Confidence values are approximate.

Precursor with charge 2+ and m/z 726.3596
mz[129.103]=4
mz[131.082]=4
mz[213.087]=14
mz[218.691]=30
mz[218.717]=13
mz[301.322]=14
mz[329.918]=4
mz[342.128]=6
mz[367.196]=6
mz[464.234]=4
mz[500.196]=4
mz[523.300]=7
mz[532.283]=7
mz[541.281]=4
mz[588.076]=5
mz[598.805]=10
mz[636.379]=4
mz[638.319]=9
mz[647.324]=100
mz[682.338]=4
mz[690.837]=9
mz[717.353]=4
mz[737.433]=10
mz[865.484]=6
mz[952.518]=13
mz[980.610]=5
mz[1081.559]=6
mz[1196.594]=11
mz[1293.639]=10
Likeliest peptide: ASPDESQTLRYGK
Assignment confidence: 99%
Monoisotopic mass: 1450.7052 Da
Precursor error: -0.4 ppm
Bond coverage: 10 of 12
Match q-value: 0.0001
Protein match: Disks large-associated protein 1 (Dlgap1, Q9D415)
Position in protein: 168-180
Taxon: Mus musculus
Residues the ladder does not order: Y11-K13
Interpreted peaks: y3 367.196, y4 523.300, y5 636.379, y6 737.433, y7 865.484, y8 952.518, y9 1081.559, y9++ 541.281, y10 1196.594, y11 1293.639, y11++ 647.324, y12++ 690.837, b5 500.196, y1-H2O 129.103, y9-H2O++ 532.283, y11-H2O++ 638.319, a2 131.082, parent-H2O++ 717.353, internal PD 213.087, internal PDE 342.128

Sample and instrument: Origin (species): Mus musculus. The sample: strain: C57BL/10J; extract: SDS lysate, MED FASP LysC and trypsin digest. Peptides were generated by digestion with trypsin. Precursors were fragmented using HCD; instrument: Q Exactive HF.